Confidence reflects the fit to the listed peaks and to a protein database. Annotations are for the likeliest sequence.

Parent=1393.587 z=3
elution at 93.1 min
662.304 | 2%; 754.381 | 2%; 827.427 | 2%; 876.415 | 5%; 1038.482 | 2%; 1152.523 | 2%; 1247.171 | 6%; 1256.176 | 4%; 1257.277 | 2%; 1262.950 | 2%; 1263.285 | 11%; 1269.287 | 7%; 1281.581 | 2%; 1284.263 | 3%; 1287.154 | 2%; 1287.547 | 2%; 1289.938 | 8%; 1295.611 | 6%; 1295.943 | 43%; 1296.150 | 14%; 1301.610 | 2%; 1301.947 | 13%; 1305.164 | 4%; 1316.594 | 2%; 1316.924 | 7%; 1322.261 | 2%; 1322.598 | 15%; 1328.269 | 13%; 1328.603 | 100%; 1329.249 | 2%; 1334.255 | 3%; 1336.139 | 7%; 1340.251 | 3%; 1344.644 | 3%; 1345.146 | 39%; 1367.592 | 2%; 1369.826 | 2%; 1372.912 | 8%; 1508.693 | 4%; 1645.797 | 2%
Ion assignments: 662.304: y5, 1038.482: y8, 1152.523: y9, 1508.693: y12, 754.381: b6^2+, 876.415: b8^2+, 827.427: b8-98^2+
Best match: [TMT6plex]-K[TMT6plex]K[TMT6plex]S[Phospho]S[Phospho]NDEDNINS[Phospho]ES[Phospho]DINENNYVNQNMR (85%)
Modifications: a TMT 6/10/11-plex tag on the N-terminus, a TMT 6/10/11-plex tag on K1, a TMT 6/10/11-plex tag on K2, phosphorylation on S3, phosphorylation on S4, phosphorylation on S12 and phosphorylation on S14
Formula: C149[13C]12H263N44[15N]3O72P4S
Monoisotopic mass: 4177.7348 Da
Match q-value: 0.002
Protein's organism: Plasmodium falciparum
Precursor neutral mass: 4177.739 Da

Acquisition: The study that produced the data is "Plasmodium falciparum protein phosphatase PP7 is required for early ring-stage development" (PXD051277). The sample under study is from Plasmodium falciparum 3D7. The sample: strain: 3D7 DiCre PP7-HA:loxP; material: schizonts (saponin-lysed parasite pellet); medium: RPMI 1640 with Albumax II in human erythrocytes; extract: SMOAC phosphopeptide enrichment, basic reversed-phase fractionation; tmt channels: vehicle (DMSO) vs rapamycin-induced PP7 disruption, 5 each; fraction: fraction 4. Digestion protease: trypsin. The fragmentation method was CID, and the measurements were made on Orbitrap Eclipse.